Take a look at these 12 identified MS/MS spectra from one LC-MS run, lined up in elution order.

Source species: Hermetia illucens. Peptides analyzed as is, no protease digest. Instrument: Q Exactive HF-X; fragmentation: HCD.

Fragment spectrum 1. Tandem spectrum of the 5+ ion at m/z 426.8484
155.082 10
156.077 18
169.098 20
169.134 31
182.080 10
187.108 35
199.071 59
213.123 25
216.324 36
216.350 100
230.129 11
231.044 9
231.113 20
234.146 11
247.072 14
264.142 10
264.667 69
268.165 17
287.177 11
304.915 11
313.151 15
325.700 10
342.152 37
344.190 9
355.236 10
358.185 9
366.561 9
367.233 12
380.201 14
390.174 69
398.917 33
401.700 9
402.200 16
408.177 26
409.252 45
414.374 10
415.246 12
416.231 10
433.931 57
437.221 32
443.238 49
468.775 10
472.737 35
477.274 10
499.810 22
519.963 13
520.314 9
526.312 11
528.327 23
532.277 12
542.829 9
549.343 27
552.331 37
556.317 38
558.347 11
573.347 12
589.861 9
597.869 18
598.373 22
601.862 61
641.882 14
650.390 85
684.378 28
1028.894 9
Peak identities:
234.146 y2+
552.331 y9++
601.862 y10++
650.390 y11++
433.931 y11+++
443.238 b5+
556.317 b6+
684.378 b7+
416.231 b8++
641.882 y11-NH3++
287.177 a3+
528.327 a6+
Peptide call: SARAGLQFPVGRIHRHLKS
Posterior probability: 0.90
Next best: nothing close

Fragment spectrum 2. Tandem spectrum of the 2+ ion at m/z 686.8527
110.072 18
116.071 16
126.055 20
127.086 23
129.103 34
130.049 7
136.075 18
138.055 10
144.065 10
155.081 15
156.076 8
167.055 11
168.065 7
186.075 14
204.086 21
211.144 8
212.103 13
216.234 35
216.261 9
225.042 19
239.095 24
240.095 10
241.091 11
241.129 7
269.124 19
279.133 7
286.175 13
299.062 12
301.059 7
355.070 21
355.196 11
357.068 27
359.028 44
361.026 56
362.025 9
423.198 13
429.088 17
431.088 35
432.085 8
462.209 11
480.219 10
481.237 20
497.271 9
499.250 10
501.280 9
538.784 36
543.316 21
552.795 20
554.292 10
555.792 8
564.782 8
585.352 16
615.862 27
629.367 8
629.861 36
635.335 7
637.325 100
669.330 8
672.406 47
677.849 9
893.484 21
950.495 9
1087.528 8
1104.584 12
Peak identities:
286.175 y3+
497.271 y6+
554.292 y7+
893.484 y11+
950.495 y12+
1104.584 y14+
552.795 y14++
155.081 b2+
212.103 b3+
269.124 b4+
423.198 b6+
480.219 b7+
1087.528 b15+
462.209 b7-H2O+
127.086 a2+
241.129 a4+
677.849 prec-H2O++
Peptide call: GPGGPGGPGGKGPGGPLG
Posterior probability: 0.90
Next best: nothing close

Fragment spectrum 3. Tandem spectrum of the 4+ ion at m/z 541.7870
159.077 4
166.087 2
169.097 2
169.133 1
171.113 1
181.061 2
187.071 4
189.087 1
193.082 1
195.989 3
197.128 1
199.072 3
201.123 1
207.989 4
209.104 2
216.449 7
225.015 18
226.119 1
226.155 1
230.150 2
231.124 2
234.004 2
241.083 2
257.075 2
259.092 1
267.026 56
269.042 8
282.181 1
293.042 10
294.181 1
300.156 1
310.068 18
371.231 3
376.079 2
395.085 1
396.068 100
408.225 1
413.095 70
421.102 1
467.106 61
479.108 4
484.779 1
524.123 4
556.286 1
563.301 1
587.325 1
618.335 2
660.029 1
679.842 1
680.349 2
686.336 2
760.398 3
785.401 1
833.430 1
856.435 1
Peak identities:
193.082 y2+
686.336 y6+
785.401 y7+
856.435 y8+
679.842 y13++
833.430 y16++
660.029 y19+++
187.071 b2+
300.156 b3+
563.301 y11-NH3++
618.335 b6-H2O+
159.077 a2+
680.349 y13++ iso1
Peptide call: GELAKHAVSEGTKAVTKYTSS
Posterior probability: 0.90
Next best: nothing close

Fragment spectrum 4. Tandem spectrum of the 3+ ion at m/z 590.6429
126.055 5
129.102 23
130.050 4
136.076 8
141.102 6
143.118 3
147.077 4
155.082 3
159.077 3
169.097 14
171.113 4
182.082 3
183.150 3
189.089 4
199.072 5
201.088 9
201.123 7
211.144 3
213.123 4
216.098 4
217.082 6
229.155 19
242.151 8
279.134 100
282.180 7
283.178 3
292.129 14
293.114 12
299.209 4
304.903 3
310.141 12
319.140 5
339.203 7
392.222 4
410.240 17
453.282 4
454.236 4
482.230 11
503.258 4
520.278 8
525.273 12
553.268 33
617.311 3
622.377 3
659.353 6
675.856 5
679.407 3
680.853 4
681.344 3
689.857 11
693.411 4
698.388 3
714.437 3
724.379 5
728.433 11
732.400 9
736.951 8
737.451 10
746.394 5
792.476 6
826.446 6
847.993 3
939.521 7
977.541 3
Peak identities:
182.082 y1+
279.134 y2+
392.222 y3+
482.230 b4+
553.268 b5+
689.857 b14++
746.394 b15++
680.853 b14-H2O++
681.344 b14-NH3++
454.236 a4+
525.273 a5+
282.180 internal-ALP
283.178 internal-PGK
299.209 internal-KGI
453.282 internal-PGKGI
136.076 imm Y
Peptide call: GRMHAPGKGISQSALPY
Posterior probability: 0.90
Next best: nothing close

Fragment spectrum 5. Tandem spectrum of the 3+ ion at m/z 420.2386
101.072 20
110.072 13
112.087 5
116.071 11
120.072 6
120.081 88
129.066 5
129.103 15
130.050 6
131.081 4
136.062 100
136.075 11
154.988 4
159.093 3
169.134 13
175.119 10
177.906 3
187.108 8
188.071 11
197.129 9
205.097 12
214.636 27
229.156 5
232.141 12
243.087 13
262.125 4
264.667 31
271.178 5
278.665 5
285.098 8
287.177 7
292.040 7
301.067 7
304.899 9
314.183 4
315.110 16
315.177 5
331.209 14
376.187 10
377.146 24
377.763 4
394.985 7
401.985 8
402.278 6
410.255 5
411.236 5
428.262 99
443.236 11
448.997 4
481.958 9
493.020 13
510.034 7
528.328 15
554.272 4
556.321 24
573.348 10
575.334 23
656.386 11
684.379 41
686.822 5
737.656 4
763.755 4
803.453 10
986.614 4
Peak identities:
175.119 y1+
232.141 y2+
331.209 y3+
428.262 y4+
214.636 y4++
575.334 y5+
315.177 b3+
443.236 b5+
556.321 b6+
278.665 b6++
684.379 b7+
314.183 y3-NH3+
411.236 y4-NH3+
131.081 a2+
528.328 a6+
656.386 a7+
129.066 internal-AG
169.134 internal-PV-CO
197.129 internal-PV
101.072 imm Q
112.087 imm R-NH3
120.081 imm F
Peptide call: SARAGLQFPVGR
Posterior probability: 0.99
Next best: nothing close

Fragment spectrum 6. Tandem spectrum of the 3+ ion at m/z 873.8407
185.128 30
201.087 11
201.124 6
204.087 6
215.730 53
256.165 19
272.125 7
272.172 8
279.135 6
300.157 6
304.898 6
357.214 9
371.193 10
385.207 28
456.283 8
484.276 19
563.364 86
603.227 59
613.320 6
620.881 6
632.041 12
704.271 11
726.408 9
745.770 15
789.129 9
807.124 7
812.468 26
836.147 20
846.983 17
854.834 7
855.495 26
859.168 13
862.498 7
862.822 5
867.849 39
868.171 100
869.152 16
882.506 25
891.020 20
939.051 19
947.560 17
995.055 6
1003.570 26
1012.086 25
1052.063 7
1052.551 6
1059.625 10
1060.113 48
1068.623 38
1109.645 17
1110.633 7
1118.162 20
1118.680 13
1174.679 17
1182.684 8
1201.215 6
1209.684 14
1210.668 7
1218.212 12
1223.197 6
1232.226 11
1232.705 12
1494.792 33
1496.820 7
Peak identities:
272.172 y2+
563.364 y9++
620.881 y10++
855.495 y15++
891.020 y16++
947.560 y17++
1012.086 y18++
1068.623 y19++
1118.162 y20++
1182.684 y21++
1218.212 y22++
812.468 y22+++
836.147 y23+++
185.128 b2+
256.165 b3+
385.207 b4+
484.276 b5+
726.408 b7+
1494.792 b15+
1174.679 b22++
1223.197 b23++
846.983 y15-NH3++
882.506 y16-NH3++
939.051 y17-NH3++
1003.570 y18-NH3++
1059.625 y19-H2O++
1060.113 y19-NH3++
1109.645 y20-NH3++
1209.684 y22-NH3++
357.214 a4+
456.283 a5+
867.849 prec-H2O+++
868.171 prec-NH3+++
201.087 internal-AE
272.125 internal-AAE
300.157 internal-AEV
371.193 internal-AAEV
Peptide call: LAAEVLELAGNAARDNKKTRIIPR
Posterior probability: 0.99
Next best: nothing close

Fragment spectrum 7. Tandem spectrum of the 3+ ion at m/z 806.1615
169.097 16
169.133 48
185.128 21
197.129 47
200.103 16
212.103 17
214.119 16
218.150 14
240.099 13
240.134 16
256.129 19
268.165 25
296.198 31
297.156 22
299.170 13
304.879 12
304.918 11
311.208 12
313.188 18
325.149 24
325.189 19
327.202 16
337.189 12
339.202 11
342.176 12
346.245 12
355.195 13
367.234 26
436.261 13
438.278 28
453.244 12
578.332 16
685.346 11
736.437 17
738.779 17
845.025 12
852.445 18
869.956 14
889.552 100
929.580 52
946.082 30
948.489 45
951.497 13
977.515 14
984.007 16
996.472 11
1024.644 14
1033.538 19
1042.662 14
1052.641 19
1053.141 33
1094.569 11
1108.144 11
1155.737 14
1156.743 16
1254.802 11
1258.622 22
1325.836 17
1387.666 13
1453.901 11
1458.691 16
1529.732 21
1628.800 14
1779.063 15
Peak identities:
218.150 y2+
346.245 y3+
929.580 y8+
1042.662 y9+
1155.737 y10+
1254.802 y11+
1325.836 y12+
1453.901 y13+
889.552 y16++
946.082 y17++
1052.641 y20++
185.128 b2+
313.188 b3+
736.437 b8+
1024.644 y9-H2O+
1108.144 y21-NH3++
214.119 internal-GGV
299.170 internal-QAV
325.189 internal-LPN
327.202 internal-GGVL
342.176 internal-QGGV
367.234 internal-GVLP
453.244 internal-PNIQ
1053.141 y20++ iso1
1156.743 y10+ iso1
Peptide call: IAQGGVLPNIQAVLLPKKTEKKA
Posterior probability: 0.99
Next best: nothing close

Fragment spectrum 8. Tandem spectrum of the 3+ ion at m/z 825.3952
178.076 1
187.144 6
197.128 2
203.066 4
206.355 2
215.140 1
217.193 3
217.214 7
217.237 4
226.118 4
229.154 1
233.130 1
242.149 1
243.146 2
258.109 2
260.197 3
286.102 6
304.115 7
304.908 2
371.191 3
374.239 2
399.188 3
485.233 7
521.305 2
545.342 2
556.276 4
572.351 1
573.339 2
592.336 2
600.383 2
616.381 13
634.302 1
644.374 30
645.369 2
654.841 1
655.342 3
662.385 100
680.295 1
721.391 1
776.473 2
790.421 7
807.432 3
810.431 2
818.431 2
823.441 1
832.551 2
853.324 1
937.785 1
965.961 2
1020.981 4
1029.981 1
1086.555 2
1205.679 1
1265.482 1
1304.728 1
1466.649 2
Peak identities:
260.197 y2+
374.239 y3+
521.305 y4+
592.336 y5+
776.473 y7+
1304.728 y12+
721.391 y13++
203.066 b2+
304.115 b3+
1020.981 y18-NH3++
286.102 b3-H2O+
399.188 b4-H2O+
Peptide call: SDTIQEDEDHVQSVDIAAFNKI
Posterior probability: 0.90
Next best: nothing close

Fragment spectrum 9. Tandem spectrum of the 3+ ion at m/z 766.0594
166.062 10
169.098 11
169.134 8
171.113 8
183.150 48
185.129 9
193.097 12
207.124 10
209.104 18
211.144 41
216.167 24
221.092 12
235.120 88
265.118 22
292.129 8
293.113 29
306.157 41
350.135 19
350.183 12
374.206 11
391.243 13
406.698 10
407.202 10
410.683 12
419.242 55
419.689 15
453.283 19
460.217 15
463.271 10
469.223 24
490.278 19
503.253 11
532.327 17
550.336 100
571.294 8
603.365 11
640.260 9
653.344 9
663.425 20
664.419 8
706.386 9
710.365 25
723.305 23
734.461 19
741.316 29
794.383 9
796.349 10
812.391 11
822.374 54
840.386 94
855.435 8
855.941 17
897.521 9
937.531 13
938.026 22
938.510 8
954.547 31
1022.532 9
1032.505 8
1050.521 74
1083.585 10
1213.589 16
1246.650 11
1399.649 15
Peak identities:
453.283 y4+
550.336 y5+
663.425 y6+
734.461 y7+
897.521 y8+
954.547 y9+
1083.585 y10+
1246.650 y11+
741.316 b8+
840.386 b9+
469.223 b10++
1050.521 b11+
1213.589 b12+
1399.649 b14+
723.305 b8-H2O+
822.374 b9-H2O+
460.217 b10-H2O++
1032.505 b11-H2O+
812.391 a9+
1022.532 a11+
183.150 internal-PI-CO
185.129 internal-AL
193.097 internal-GY-CO
207.124 internal-PH-CO
209.104 internal-HA
211.144 internal-PI
221.092 internal-GY
235.120 internal-PH
265.118 internal-YE-CO
292.129 internal-GYA
293.113 internal-YE
306.157 internal-PHA
350.135 internal-YEG
374.206 internal-PIY
419.242 internal-ALPH
503.253 internal-PIYE
Peptide call: SGDGVSHTVPIYEGYALPHAIL
Posterior probability: 0.99
Next best: nothing close

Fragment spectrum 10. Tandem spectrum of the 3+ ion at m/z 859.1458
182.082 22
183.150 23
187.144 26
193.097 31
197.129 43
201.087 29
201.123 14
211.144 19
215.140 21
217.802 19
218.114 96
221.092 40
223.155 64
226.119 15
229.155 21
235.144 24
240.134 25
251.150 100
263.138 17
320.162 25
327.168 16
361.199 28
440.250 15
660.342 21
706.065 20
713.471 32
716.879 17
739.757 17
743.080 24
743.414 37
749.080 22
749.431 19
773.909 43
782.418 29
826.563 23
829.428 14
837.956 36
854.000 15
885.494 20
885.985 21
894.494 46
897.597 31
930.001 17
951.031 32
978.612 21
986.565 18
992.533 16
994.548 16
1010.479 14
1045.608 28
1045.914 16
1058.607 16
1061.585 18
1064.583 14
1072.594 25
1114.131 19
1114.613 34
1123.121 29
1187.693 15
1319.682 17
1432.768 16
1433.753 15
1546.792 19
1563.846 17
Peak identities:
218.114 y2+
251.150 b2+
1061.585 b9+
1319.682 b11+
660.342 b11++
1432.768 b12+
716.879 b12++
1546.792 b13+
773.909 b13++
837.956 b14++
894.494 b15++
951.031 b16++
994.548 b17++
1072.594 b19++
1123.121 b20++
201.087 y2-NH3+
361.199 b3-H2O+
829.428 b14-NH3++
885.494 b15-H2O++
885.985 b15-NH3++
1114.131 b20-H2O++
1114.613 b20-NH3++
223.155 a2+
187.144 internal-TI-CO
197.129 internal-TI-H2O
201.123 internal-LS
215.140 internal-TI
Peptide call: HLQLAIRNDEELNKLLSGVTIAQ
Posterior probability: 0.99
Next best: nothing close

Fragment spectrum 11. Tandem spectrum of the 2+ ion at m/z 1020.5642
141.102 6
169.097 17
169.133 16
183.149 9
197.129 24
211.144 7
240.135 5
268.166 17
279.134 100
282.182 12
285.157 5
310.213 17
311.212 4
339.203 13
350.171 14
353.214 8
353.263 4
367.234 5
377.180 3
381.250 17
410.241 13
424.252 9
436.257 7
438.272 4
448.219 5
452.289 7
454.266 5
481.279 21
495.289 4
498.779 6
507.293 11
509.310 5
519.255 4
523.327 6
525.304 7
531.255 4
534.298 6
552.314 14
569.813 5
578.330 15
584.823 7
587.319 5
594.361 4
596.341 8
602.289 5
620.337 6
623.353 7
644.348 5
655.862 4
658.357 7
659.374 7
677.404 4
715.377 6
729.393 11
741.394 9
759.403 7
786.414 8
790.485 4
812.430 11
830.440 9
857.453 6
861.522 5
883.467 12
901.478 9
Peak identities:
279.134 y2+
350.171 y3+
659.374 y6+
454.266 b5+
525.304 b6+
596.341 b7+
759.403 b8+
830.440 b9+
901.478 b10+
436.257 b5-H2O+
507.293 b6-H2O+
578.330 b7-H2O+
741.394 b8-H2O+
812.430 b9-H2O+
883.467 b10-H2O+
240.135 internal-AAP
268.166 internal-APV
282.182 internal-API
285.157 internal-AAAA
310.213 internal-PVI
339.203 internal-AAPV
377.180 internal-AAAY
381.250 internal-APVI
410.241 internal-PVAAA
481.279 internal-PVAAAA
587.319 internal-PIAAAY
Peptide call: TAPIAAAYAAPVAAAAPVIAPY
Posterior probability: 0.90
Next best: nothing close

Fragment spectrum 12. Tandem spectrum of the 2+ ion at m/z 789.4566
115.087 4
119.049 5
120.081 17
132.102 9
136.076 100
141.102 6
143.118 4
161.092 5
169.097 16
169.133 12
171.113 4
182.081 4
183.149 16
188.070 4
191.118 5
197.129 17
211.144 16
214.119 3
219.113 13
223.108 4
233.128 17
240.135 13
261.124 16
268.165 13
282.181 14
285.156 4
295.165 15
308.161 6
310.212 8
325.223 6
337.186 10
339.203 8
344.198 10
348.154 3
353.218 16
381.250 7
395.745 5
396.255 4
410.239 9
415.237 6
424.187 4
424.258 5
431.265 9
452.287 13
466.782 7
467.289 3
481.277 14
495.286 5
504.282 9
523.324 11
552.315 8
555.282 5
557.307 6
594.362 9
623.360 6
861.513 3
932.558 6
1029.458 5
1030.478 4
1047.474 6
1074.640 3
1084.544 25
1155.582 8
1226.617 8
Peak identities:
161.092 y2+
308.161 y3+
504.282 y5+
240.135 b3+
353.218 b4+
452.287 b5+
523.324 b6+
594.362 b7+
861.513 b10+
932.558 b11+
1074.640 b13+
115.087 a2+
325.223 a4+
120.081 imm F
Peptide call: AAPLVAAPVAAAAPVFAA
Posterior probability: 0.99
Next best: nothing close